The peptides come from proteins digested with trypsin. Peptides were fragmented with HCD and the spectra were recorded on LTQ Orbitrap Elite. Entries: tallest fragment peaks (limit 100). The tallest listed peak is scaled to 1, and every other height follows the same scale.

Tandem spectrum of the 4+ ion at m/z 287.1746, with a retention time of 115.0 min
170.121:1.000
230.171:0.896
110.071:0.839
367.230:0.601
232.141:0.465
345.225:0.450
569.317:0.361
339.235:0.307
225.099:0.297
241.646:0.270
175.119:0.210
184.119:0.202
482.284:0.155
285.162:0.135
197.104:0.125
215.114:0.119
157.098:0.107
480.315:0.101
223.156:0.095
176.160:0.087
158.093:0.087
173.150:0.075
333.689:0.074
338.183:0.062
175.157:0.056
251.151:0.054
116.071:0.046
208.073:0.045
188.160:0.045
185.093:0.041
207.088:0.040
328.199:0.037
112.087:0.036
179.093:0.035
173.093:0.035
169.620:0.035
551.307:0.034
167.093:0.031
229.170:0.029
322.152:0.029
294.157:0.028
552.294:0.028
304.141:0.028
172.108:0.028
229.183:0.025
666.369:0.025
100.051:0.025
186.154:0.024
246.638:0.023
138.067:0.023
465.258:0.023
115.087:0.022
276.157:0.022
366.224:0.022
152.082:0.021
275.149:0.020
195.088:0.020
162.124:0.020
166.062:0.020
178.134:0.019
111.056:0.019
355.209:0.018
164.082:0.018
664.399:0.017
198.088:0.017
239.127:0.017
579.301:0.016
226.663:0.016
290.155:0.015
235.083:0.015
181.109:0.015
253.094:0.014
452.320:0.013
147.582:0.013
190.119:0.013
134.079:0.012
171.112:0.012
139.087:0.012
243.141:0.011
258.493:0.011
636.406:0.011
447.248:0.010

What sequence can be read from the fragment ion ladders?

For precursor m/z 287.1746 and charge 4+: neutral mass 1144.669 Da.

y series, reading in from the C-terminus, initial value water plus a proton (19.018):
y1 175.119: +156.101 = R
y2 232.141: +57.022 = G
y3 345.225: +113.084 = L/I
y4 482.284: +137.059 = H
y5 569.317: +87.033 = S
y6 666.369: +97.052 = P
From the last y ion to the whole peptide (MH+): 479.31 = possibly H + L/I, after taking off the terminal +229.16

For the b series, read from the N-terminus and start from a proton (1.007):
b1 367.230: +366.223 = H with the terminal +229.16
b2 480.315: +113.085 = L/I
b4 664.399: +184.084 = possibly P + S

Assigned peptide [TMT6plex]-HLPSHIGR, theoretical mass 1144.667 Da. Note that the steps do not separate L from I.

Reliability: 0.99
Fragment annotation:
imm(H) 110.07
imm(R-NH3) 112.09
int(PS-CO) 157.10
y1-NH3 158.09
int(IG) 171.11
y1 175.12
b1²⁺ 184.12
int(PS) 185.09
int(SH-CO) 197.10
int(SH-H2O) 207.09
y2-NH3 215.11
int(HI-CO) 223.16
int(SH) 225.10
tag ion 230.17
y2 232.14
y4²⁺ 241.65
int(HI) 251.15
y5-H2O²⁺ 276.16
y5²⁺ 285.16
int(PSH-H2O) 304.14
int(PSH) 322.15
y3-NH3 328.20
y6²⁺ 333.69
int(SHI) 338.18
a1 339.24
y3 345.23
b1 367.23
a2 452.32
y4-NH3 465.26
b2 480.32
y4 482.28
y5-H2O 551.31
y5-NH3 552.29
y5 569.32
a4 636.41
b4 664.40
y6 666.37